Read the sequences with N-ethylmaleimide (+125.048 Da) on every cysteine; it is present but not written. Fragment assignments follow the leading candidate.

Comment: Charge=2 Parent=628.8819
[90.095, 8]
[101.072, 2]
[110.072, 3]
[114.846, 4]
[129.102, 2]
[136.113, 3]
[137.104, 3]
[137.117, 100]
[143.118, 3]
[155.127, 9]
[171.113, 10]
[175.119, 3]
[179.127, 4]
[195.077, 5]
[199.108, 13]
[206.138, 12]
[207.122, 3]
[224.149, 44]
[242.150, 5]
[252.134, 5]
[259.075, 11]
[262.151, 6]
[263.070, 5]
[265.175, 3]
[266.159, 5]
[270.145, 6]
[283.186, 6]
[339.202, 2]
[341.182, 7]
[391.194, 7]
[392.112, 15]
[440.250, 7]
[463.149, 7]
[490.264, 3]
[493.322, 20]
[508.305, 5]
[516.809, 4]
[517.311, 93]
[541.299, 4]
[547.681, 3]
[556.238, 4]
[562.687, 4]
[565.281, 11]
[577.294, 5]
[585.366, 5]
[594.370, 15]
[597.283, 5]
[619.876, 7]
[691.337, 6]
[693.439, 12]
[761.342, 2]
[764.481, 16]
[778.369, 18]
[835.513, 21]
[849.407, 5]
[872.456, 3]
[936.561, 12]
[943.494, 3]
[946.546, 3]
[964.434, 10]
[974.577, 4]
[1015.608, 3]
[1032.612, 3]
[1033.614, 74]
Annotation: {"Q immonium": 101.072, "y1-H2O": 137.117, "AV-CO internal": 143.118, "y1": 155.127, "AV internal": 171.113, "PT internal": 199.108, "b2-H2O": 206.138, "b2-NH3": 207.122, "b2": 224.149, "IQ internal": 242.150, "PTA-H2O internal": 252.134, "y2-H2O": 265.175, "y2-NH3": 266.159, "PTA internal": 270.145, "y2": 283.186, "PIQ internal": 339.202, "PTAA internal": 341.182, "TPIQ internal": 440.250, "y4": 493.322, "y10-H2O++": 508.305, "y10++": 517.311, "PTAAVT internal": 541.299, "y11++": 585.366, "y5": 594.370, "parent-H2O++": 619.876, "y6": 693.439, "y7": 764.481, "y8": 835.513, "y9": 936.561, "b10": 974.577, "y10-H2O": 1015.608, "y10": 1033.614}
ID: SK[+8.0142]PTAAVTPIQK[+8.0142] 99%
Chemical formula: C43[13C]12H97N11[15N]4O17; Calculated mass: 1255.7471 Da; Intensity explained: 75%; Bond coverage: 10 of 11; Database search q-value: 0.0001; Source protein: JIL-1 anchoring and stabilizing protein, isoform A (Jasper, Q9VAA9); Position in protein: 205-216; Species: Drosophila melanogaster

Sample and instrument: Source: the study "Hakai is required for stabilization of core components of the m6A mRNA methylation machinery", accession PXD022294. organism=Drosophila melanogaster. Sample details: strain: S2R+; material: cells; silac mix: Hakai knockdown (heavy) vs lacZ control knockdown (light), forward. The peptides come from proteins digested with trypsin. Spectra from Q Exactive Plus, fragmentation method HCD.